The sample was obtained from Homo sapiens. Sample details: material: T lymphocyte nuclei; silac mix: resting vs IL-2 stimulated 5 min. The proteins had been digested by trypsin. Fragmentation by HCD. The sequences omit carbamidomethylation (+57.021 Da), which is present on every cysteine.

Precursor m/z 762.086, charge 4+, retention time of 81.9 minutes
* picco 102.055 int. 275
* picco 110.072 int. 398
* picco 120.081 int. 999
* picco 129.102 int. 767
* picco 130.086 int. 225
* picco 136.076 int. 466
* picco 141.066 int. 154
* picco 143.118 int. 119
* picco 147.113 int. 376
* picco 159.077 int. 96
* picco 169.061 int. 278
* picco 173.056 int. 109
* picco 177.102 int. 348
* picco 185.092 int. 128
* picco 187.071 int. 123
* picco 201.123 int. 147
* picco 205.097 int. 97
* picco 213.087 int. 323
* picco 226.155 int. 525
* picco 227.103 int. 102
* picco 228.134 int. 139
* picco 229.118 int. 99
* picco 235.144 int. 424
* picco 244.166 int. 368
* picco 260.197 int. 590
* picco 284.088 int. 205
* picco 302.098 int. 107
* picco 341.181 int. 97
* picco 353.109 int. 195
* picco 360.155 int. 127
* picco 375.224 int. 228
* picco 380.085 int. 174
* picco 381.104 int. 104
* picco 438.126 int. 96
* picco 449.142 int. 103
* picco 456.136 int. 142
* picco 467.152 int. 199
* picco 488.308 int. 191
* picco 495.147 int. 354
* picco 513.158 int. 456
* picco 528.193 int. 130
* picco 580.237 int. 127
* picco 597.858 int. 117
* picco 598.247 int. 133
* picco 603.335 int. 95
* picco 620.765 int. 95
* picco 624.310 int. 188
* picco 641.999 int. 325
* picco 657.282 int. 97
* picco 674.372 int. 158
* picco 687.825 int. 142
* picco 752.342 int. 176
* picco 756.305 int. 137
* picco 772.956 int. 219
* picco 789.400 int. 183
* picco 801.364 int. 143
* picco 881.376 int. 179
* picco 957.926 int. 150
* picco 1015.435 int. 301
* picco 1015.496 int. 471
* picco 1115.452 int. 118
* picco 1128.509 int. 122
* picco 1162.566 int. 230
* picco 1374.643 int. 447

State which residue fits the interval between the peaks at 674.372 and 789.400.
Delta = 115.028; match: aspartate (D) (residue mass 115.027).

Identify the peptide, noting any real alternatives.
EGDDGGIFPKDGSGDSHPDFPEDADIDLK (high)

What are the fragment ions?
* 147.113 = y1
* 260.197 = y2
* 375.224 = y3
* 488.308 = y4
* 603.335 = y5
* 674.372 = y6
* 789.400 = y7
* 1015.496 = y9
* 1162.566 = y10
* 1374.643 = y12
* 687.825 = y12++
* 957.926 = y18++
* 1015.435 = y19++
* 752.342 = y21+++
* 801.364 = y22+++
* 187.071 = b2
* 302.098 = b3
* 129.102 = y1-H2O
* 130.086 = y1-NH3
* 169.061 = b2-H2O
* 284.088 = b3-H2O
* 456.136 = b5-H2O
* 513.158 = b6-H2O
* 102.055 = a1
* 159.077 = a2
* 173.056 = internal-GD
* 185.092 = internal-PD-CO
* 201.123 = internal-DI-CO
* 213.087 = internal-PD
* 226.155 = internal-PK
* 227.103 = internal-PE
* 228.134 = internal-GGI
* 229.118 = internal-DI
* 341.181 = internal-PKD
* 360.155 = internal-PDF
* 528.193 = internal-PEDAD
* 110.072 = immonium H
* 120.081 = immonium F

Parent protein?
Peptidyl-prolyl cis-trans isomerase D (PPID, Q08752), residues 186 to 214.